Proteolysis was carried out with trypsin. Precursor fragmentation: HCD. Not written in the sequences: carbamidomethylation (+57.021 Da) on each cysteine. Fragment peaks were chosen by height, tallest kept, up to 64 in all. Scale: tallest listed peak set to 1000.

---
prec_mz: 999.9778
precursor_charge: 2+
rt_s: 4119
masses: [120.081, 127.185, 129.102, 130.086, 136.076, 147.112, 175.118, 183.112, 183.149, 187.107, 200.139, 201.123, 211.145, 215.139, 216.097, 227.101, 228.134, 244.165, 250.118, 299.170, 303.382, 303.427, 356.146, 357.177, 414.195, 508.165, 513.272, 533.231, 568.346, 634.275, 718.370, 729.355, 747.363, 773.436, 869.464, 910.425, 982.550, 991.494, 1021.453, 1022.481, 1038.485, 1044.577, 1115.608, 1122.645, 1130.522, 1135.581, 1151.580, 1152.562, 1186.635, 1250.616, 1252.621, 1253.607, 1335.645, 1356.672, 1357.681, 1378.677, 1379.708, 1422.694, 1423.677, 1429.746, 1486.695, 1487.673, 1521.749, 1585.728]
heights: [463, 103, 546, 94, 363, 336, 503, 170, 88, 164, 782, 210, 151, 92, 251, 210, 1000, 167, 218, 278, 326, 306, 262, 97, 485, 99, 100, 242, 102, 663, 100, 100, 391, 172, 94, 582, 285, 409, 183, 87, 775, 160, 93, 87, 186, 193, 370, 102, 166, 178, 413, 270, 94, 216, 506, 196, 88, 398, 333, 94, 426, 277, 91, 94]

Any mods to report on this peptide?
Yes, list oxidation on M7.

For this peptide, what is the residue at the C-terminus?
The residue is arginine (R).

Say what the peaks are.
ion	m/z
Y immonium	136.076
y1	175.118
int(VS)	187.107
a2	200.139
int(TI)	215.139
int(TN)	216.097
b2	228.134
b3	299.170
b4	414.195
b5	513.272
y4	533.231
y5	634.275
y6-H2O	729.355
y6	747.363
y7	910.425
y8-NH3	1021.453
y8	1038.485
y9	1151.580
y10	1252.621
y11-CH4SO	1335.645
y12-CH4SO	1422.694
y12	1486.695
y13-CH4SO	1521.749
y13	1585.728

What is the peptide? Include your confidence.
NLADVSM(ox)TIQYITNEDR (confident, 99%)